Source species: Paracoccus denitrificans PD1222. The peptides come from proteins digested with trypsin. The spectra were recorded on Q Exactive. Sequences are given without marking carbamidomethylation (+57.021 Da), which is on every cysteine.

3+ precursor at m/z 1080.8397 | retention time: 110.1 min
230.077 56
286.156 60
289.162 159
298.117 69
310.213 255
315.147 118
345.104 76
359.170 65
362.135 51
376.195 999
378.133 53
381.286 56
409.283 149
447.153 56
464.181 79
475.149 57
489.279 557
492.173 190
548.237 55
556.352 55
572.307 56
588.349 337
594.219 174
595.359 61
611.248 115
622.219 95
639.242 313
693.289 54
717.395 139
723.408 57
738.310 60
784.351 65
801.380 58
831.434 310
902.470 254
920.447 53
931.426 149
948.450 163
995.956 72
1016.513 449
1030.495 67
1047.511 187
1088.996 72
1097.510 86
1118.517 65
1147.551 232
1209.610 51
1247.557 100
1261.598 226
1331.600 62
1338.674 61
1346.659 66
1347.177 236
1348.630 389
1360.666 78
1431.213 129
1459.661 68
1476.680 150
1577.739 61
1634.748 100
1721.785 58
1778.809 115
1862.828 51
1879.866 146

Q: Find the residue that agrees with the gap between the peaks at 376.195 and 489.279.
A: The residue matching the gap of 113.084 is leucine or isoleucine (L/I), residue mass 113.084.

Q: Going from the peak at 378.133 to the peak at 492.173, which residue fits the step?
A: Spacing 114.040 -> asparagine (N), residue mass 114.043.

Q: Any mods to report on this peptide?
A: No reportable modification.

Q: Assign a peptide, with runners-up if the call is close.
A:
#1 FDDNFPLVVWQTGSGTQSNMNANEVISNR 99%

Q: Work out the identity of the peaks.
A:
- 376.20: y3
- 489.28: y4
- 1016.51: y9
- 1348.63: y12
- 588.35: y5
- 639.24: b5
- 831.43: y7
- 310.21: internal-PLV
- 902.47: y8
- 1147.55: y10
- 1261.60: y11
- 492.17: b4
- 1047.51: b9
- 948.45: b8
- 289.16: y2
- 1476.68: y13
- 931.43: b8-NH3
- 409.28: internal-PLVV
- 1879.87: y18
- 717.40: y6
- 315.15: internal-WQ
- 611.25: a5
- 1778.81: y17
- 1634.75: y15
- 622.22: b5-NH3
- 1097.51: y20++
- 464.18: a4
- 345.10: internal-DDN
- 995.96: y19-NH3++
- 1089.00: y20-NH3++
- 1459.66: y13-NH3
- 1030.50: b9-NH3
- 359.17: y3-NH3
- 1331.60: y12-NH3
- 595.36: internal-PLVVW
- 1577.74: y14
- 286.16: internal-VW
- 1721.79: y16
- 475.15: b4-NH3
- 230.08: internal-DN
- 920.45: a8
- 378.13: b3
- 1862.83: y18-NH3

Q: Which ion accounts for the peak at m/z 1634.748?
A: m/z 1634.748 is due to y15, that is, the last 15 residues (GTQSNMNANEVISNR), charge 1+.

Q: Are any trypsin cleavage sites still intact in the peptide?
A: No missed cleavages.